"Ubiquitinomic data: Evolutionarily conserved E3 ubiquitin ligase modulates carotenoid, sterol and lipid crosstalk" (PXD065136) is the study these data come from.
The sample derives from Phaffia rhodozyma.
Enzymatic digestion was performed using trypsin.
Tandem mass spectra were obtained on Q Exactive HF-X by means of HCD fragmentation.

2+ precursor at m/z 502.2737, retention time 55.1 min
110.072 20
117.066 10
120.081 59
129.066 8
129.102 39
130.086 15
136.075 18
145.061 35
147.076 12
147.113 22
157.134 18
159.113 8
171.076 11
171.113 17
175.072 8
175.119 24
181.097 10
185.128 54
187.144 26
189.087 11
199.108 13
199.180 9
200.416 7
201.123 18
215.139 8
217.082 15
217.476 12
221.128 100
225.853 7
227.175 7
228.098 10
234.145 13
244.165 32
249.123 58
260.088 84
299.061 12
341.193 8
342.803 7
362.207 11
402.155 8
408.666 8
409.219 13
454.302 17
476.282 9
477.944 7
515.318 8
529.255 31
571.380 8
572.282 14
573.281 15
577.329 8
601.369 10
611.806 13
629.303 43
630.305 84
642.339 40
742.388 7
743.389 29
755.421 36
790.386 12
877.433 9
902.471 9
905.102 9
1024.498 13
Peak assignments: 221.13 is a2 | 120.08 is immonium F | 249.12 is b2 | 642.34 is y6 | 129.10 is y1-H2O | 755.42 is y7 | 529.26 is y5 | 147.11 is y1 | 110.07 is immonium H | 130.09 is y1-NH3 | 362.21 is b3 | 341.19 is y3
Sequence: TFILGMGHK
Confidence: confident, 99%
PTMs: none
Elemental formula: C46H74N12O11S
Mass error: +0.8 ppm
Explained intensity: 33%
From protein: 3-hydroxybutyryl-dehydrogenase (A0A0F7STN1)
Organism: Phaffia rhodozyma
Likely also present: SGDLGYFSR (2+), giving 145.06 is b2 | 175.12 is y1 | 260.09 is b3 | 409.22 is y3 | 572.28 is y4 | 629.30 is y5 | 742.39 is y6